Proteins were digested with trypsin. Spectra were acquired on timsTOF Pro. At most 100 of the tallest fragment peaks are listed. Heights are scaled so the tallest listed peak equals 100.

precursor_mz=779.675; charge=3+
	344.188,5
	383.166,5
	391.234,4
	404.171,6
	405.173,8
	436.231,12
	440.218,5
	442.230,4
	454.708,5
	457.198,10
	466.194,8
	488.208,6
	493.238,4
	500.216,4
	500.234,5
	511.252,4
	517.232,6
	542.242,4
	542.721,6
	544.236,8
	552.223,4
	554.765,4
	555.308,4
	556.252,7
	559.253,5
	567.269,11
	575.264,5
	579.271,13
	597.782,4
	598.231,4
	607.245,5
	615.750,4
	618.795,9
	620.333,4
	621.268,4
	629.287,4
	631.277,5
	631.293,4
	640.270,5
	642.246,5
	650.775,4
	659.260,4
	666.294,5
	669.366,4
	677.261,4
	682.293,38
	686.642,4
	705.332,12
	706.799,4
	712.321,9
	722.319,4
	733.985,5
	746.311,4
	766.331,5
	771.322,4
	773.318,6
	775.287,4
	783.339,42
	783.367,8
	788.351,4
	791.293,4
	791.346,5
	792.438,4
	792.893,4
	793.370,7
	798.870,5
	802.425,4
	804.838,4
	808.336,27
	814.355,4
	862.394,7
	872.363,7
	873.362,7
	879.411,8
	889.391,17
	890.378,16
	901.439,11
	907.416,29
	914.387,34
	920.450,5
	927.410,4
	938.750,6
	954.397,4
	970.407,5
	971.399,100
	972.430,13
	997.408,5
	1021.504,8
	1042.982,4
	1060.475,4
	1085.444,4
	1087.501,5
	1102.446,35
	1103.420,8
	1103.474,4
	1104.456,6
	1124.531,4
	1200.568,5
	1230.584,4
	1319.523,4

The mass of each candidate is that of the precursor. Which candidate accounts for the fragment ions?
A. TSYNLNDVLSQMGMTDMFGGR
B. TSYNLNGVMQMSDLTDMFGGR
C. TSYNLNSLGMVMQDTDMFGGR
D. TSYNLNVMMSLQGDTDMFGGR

A, that is, TSYNLNDVLSQMGMTDMFGGR.

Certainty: confident, 99%
Ions assigned:
436.231 → y4
567.269 → y5
682.293 → y6
783.339 → y7
914.387 → y8
971.399 → y9
1102.446 → y10
615.750 → y11^2+
659.260 → y12^2+
466.194 → b4
579.271 → b5
808.336 → b7
907.416 → b8
766.331 → y7-NH3
383.166 → y7-H2O^2+
954.397 → y9-NH3
542.721 → y10-H2O^2+
607.245 → y11-NH3^2+
706.799 → y13-H2O^2+
814.355 → y15-NH3^2+
927.410 → y17-H2O^2+
889.391 → b8-H2O
890.378 → b8-NH3
879.411 → a8
457.198 → int(NLND)